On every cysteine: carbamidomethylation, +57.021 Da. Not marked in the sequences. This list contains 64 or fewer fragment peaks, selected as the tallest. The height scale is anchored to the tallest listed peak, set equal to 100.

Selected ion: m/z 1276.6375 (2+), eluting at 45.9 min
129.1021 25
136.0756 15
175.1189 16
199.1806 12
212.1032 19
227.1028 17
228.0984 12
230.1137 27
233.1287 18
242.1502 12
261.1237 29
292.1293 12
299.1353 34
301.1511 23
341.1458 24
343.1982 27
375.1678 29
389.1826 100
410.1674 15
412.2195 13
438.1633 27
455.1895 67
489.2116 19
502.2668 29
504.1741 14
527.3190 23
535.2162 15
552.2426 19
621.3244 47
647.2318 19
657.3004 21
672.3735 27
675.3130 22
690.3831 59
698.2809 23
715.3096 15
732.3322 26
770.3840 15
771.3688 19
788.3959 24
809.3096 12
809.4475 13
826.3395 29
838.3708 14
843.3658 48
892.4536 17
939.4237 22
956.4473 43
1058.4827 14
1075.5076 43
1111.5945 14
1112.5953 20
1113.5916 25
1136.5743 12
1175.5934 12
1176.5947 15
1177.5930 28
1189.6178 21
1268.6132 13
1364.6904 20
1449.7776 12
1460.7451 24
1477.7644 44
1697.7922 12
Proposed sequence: LIDGKYPNYNSVIPENNPYQIT
Probability correct: 60%
Also possible: another sequence or form (prob. 40%)
Neutral mass: 2551.260 Da
Fragment matches: 389.1826 = internal PYQ | 455.1895 = internal PENN | 690.3831 = b6 | 621.3244 = y5 | 1477.7644 = b13 | 1075.5076 = y9 | 502.2668 = internal PYQI | 375.1678 = internal YPN | 672.3735 = b6-H2O | 343.1982 = y3-H2O | 341.1458 = internal PEN | 1460.7451 = b13-NH3 | 527.3190 = b5 | 301.1511 = internal DGK | 675.3130 = internal PNYNSV | 1364.6904 = b12 | 552.2426 = internal PENNP | 489.2116 = internal PNYN | 136.0756 = immonium Y | 715.3096 = internal PENNPY | 1058.4827 = y9-NH3 | 1449.7776 = a13 | 199.1806 = a2

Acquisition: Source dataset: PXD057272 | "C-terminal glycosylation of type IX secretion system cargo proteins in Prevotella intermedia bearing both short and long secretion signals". organism=Prevotella intermedia ATCC 25611 = DSM 20706. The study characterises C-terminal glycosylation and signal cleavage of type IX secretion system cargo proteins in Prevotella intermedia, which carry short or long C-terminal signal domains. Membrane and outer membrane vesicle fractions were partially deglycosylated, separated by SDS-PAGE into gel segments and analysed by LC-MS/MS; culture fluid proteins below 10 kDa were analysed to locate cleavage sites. Sample details: strain: ATCC 25611; medium: brain-heart infusion and tryptic soy broth with hemin, vitamin K and cysteine; time: 24 h growth. enzyme=trypsin. Analysis was carried out on Orbitrap Fusion Lumos.